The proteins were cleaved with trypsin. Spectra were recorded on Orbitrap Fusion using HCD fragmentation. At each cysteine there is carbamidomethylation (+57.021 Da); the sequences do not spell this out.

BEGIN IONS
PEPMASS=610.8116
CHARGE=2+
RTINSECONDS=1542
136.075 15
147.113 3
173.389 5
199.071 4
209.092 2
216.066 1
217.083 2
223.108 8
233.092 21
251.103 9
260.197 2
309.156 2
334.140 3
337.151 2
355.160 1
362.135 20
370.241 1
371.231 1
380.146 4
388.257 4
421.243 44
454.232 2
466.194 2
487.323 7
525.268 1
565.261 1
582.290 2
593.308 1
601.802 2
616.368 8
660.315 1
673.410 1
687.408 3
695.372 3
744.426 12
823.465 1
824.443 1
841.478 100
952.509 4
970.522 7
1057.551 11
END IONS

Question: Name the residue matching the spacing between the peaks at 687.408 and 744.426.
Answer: They sit 57.018 apart, and that matches glycine (G) (residue mass 57.021).

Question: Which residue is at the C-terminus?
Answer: K = lysine.

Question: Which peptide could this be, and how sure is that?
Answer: YSEPGAEVQLK (99%)

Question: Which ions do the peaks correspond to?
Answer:
y8: 841.478
y8²⁺: 421.243
b2-H2O: 233.092
b3-H2O: 362.135
Imm-Y: 136.075
y7: 744.426
y10: 1057.551
b2: 251.103
y5: 616.368
a2: 223.108
y9: 970.522
y4: 487.323
int. SE-H2O: 199.071
y9-H2O: 952.509
y3: 388.257
b3: 380.146
y6: 687.408
y1: 147.113
int. PGAEVQ: 582.290
y2: 260.197
p-H2O²⁺: 601.802
int. PGAEV: 454.232
int. SE: 217.083
y3-NH3: 371.231
y8-H2O: 823.465
int. EPGA: 355.160

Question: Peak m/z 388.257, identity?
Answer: The peak at m/z 388.257 is y3: the last 3 residues (QLK), charge 1+.

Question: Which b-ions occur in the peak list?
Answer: b2 and b3.

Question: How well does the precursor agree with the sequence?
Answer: The calculated m/z is 610.8115, so the error is +0.1 ppm.